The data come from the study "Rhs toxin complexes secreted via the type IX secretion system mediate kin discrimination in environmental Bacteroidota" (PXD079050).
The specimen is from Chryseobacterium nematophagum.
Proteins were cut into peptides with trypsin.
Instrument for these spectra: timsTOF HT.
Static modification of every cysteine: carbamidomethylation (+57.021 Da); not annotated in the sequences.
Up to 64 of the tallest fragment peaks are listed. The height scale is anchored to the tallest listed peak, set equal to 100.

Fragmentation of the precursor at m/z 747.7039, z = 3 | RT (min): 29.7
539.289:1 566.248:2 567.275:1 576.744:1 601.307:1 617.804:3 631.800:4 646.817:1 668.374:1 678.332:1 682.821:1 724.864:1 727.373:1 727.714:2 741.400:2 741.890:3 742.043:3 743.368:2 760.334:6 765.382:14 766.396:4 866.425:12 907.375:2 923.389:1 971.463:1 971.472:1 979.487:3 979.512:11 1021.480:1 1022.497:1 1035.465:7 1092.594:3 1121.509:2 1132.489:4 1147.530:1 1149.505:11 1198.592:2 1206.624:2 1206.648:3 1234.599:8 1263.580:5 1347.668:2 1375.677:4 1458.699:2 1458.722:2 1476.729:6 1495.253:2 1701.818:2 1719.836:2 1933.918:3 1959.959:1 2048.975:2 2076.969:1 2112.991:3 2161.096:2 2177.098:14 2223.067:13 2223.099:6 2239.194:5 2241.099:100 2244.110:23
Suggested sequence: KAQMDADM[+15.9949]KNILTPEQYTK
ID confidence: 98%
Modifications: oxidation on M8
Molecular formula: C95H157N25O33S2
Precursor error: +3.6 ppm
Bond coverage: 10 of 18
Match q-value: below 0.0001
Neutral mass: 2240.090 Da
Residues whose order the peaks leave open: Q3-D7, P14-E15, Q16-K19
Explained peaks: 539.289 -> y4; 566.248 -> b10-H2O++; 631.800 -> b11++; 741.400 -> y12++; 760.334 -> b7; 765.382 -> y6; 866.425 -> y7; 907.375 -> b8; 971.463 -> b9-CH4SO; 979.512 -> y8; 1021.480 -> y17++; 1035.465 -> b9; 1092.594 -> y9; 1121.509 -> a10; 1132.489 -> b10-NH3; 1149.505 -> b10; 1198.592 -> b11-CH4SO; 1206.648 -> y10; 1375.677 -> b12; 1458.699 -> b13-H2O; 1476.729 -> b13; 2076.969 -> b18-H2O; 2112.991 -> y18; 2241.099 -> precursor